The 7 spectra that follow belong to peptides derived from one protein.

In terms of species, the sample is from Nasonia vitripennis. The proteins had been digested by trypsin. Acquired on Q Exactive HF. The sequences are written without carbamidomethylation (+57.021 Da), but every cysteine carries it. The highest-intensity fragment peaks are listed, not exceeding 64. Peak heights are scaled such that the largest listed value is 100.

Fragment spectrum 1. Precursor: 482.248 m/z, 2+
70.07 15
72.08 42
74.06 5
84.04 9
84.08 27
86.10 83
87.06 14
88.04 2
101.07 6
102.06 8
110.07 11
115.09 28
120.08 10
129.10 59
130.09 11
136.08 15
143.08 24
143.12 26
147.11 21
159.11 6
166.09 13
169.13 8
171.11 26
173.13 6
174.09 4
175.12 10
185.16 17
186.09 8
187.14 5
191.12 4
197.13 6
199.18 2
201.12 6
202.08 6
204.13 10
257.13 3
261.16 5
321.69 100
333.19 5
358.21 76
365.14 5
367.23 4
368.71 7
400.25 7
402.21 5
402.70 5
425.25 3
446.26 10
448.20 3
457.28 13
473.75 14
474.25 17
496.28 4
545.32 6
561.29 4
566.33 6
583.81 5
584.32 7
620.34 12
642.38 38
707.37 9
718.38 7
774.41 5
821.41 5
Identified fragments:
147.11,y1 +K
204.13,y2 +G
261.16,y3 +G
358.21,y4 +P
457.28,y5 +V
620.34,y6 +Y
707.37,y7 +S
821.41,y8 +N
143.08,b2 +AA
257.13,b3 +N
129.10,y1-H2O
130.09,y1-NH3
402.21,y8-H2O++
402.70,y8-NH3++
115.09,a2
365.14,int NSY
70.07,imm P
72.08,imm V
84.08,imm K-NH3
87.06,imm N
136.08,imm Y
Top candidate: AANSYVPGGK
Probability: 0.99

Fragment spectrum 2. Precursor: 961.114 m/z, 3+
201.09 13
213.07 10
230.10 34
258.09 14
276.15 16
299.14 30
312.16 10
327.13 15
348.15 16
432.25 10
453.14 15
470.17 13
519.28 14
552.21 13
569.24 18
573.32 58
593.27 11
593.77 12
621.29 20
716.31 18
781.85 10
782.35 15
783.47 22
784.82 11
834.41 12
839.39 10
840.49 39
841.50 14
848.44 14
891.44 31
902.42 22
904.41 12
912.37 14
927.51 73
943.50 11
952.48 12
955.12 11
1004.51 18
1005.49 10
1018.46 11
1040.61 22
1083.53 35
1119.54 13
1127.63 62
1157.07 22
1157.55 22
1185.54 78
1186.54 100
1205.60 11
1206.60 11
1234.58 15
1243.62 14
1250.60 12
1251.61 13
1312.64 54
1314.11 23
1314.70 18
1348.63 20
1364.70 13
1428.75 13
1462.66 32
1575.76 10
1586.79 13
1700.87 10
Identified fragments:
276.15,y2 +EK
573.32,y5 +PSL
783.47,y7 +PL
840.49,y8 +G
927.51,y9 +S
1040.61,y10 +I
1127.63,y11 +S
1428.75,y14 +DSV
1700.87,y17 +NSA
1083.53,y21++
1157.07,y22++ +F
1206.60,y23++ +V
1312.64,y25++ +PD
258.09,b2 +CP
470.17,b4 +PD
569.24,b5 +V
716.31,b6 +F
784.82,b14++
912.37,b17-H2O++
230.10,a2
955.12,precursor-H2O+++
312.16,int PDV
Top candidate: CPPDVFPACHNSADSVSISGPLPSLEK
Probability: 0.90

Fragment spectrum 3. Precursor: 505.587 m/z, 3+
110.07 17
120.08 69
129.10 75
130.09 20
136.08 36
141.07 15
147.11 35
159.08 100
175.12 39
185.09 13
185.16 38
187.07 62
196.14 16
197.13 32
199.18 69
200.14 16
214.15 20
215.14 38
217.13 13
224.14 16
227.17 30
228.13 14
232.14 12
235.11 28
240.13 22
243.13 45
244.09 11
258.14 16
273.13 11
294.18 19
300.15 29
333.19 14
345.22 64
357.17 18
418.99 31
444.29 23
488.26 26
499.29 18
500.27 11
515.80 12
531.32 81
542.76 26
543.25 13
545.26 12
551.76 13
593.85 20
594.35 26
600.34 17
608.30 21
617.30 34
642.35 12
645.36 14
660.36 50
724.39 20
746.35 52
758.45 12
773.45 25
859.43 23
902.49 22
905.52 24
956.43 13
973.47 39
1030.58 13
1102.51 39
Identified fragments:
147.11,y1 +K
294.18,y2 +F
488.26,y4 +GH
617.30,y5 +E
746.35,y6 +E
859.43,y7 +L
973.47,y8 +N
1102.51,y9 +E
551.76,y9++
608.30,y10++ +I
187.07,b2 +DA
300.15,b3 +L
129.10,y1-H2O
130.09,y1-NH3
542.76,y9-H2O++
543.25,y9-NH3++
159.08,a2
110.07,imm H
120.08,imm F
Top candidate: DALIENLEEGHFK
Probability: 0.99
Probably co-isolated: QLLEKELESVGIR, 3+, precursor 505.29. Ions: y1 175.12, y3 345.22, y4 444.29, y5 531.32, y6 660.36, y7 773.45, y8 902.49, y9 1030.58

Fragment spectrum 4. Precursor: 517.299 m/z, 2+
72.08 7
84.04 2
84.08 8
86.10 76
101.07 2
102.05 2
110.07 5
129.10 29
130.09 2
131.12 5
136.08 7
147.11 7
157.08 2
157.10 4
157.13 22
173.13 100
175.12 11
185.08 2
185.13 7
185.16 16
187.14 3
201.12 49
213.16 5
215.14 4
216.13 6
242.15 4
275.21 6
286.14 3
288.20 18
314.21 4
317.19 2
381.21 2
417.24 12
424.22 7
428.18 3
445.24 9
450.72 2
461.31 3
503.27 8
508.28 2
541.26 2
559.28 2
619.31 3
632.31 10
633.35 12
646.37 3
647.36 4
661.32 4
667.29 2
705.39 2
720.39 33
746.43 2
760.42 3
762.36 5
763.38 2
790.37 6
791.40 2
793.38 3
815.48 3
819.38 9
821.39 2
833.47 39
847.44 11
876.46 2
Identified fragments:
147.11,y1 +K
275.21,y2 +K
461.31,y4 +SV
633.35,y6 +GD
720.39,y7 +S
833.47,y8 +L
417.24,y8++
201.12,b2 +SI
314.21,b3 +L
129.10,y1-H2O
130.09,y1-NH3
173.13,a2
72.08,imm V
84.08,imm K-NH3
86.10,imm L/I
Top candidate: SILSGDSVKK
Probability: 0.99

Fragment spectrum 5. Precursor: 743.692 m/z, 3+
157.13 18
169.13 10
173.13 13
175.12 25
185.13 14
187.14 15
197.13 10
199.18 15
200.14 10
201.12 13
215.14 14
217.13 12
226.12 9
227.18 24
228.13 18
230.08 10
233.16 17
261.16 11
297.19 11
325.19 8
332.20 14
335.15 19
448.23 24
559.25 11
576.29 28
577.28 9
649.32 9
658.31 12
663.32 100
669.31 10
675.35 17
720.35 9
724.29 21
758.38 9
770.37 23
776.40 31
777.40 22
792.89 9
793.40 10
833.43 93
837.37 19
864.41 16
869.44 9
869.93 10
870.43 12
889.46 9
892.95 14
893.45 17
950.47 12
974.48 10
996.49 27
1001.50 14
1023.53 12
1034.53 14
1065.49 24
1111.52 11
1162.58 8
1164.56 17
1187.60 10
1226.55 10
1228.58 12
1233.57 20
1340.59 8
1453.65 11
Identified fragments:
175.12,y1 +R
335.15,y2 +C
448.23,y3 +I
576.29,y4 +Q
663.32,y5 +S
833.43,y7 +GL
996.49,y8 +Y
1111.52,y9 +D
1226.55,y10 +D
1340.59,y11 +N
200.14,b2 +AK
675.35,b6
1233.57,b11
1453.65,b13 +YG
559.25,b5-NH3
658.31,b6-NH3
758.38,b7-H2O
173.13,int VT-CO
187.14,int TL-CO
197.13,int TL-H2O
201.12,int VT
215.14,int TL
228.13,int LN
230.08,int DN
Top candidate: AKDNFVTLNDDYGLSQICR
Probability: 0.99

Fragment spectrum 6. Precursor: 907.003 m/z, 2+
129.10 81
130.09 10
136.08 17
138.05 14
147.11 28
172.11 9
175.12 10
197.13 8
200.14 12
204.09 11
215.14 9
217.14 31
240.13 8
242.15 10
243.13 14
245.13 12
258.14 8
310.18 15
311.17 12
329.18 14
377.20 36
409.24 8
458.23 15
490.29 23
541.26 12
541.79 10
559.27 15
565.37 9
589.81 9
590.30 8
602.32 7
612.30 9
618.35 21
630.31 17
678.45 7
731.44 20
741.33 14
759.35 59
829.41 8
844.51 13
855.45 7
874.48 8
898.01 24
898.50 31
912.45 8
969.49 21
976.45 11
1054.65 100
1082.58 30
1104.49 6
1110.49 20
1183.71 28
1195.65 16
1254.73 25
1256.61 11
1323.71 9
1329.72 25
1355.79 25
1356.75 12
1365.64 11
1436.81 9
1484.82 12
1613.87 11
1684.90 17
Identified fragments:
147.11,y1 +K
377.20,y3 +TE
490.29,y4 +I
618.35,y5 +Q
844.51,y7 +II
1054.65,y9 +PI
1183.71,y10 +E
1254.73,y11 +A
1355.79,y12 +T
1484.82,y13 +E
1613.87,y14 +E
1684.90,y15 +A
200.14,b2 +KA
329.18,b3 +E
458.23,b4 +E
559.27,b5 +T
630.31,b6 +A
759.35,b7 +E
969.49,b9 +PI
1082.58,b10 +I
541.79,b10++
1195.65,b11 +I
1323.71,b12 +Q
1436.81,b13 +I
129.10,y1-H2O
130.09,y1-NH3
258.14,y2-H2O
311.17,b3-H2O
541.26,b5-H2O
612.30,b6-H2O
741.33,b7-H2O
589.81,b11-NH3++
197.13,int IT-H2O
215.14,int IT
242.15,int IQ
565.37,int PIIIQ
678.45,int PIIIQI
Top candidate: KAEETAEPIIIQITEK
Probability: 0.99

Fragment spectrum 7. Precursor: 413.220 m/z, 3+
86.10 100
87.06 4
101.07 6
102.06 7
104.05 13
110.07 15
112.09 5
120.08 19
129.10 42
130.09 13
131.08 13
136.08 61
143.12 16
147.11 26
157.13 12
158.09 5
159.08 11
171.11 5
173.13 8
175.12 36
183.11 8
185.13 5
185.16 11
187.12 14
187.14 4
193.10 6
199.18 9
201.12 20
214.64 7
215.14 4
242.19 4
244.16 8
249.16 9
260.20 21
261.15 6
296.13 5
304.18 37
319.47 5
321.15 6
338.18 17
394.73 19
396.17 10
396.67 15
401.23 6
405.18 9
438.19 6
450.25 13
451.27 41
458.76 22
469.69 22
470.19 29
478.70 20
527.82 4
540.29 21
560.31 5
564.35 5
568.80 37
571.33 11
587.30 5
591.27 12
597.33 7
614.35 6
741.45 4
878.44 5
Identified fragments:
175.12,y1 +R
394.73,y6++
458.76,y7++ +Q
540.29,y8++ +Y
568.80,y9++ +G
159.08,b2 +TG
158.09,y1-NH3
587.30,y4-NH3
450.25,y7-NH3++
131.08,a2
86.10,imm L/I
101.07,imm Q
112.09,imm R-NH3
136.08,imm Y
Top candidate: TGYQALCIRR
Probability: 0.99

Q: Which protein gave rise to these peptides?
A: Fatty acid synthase (100121447, A0A7M7GC03).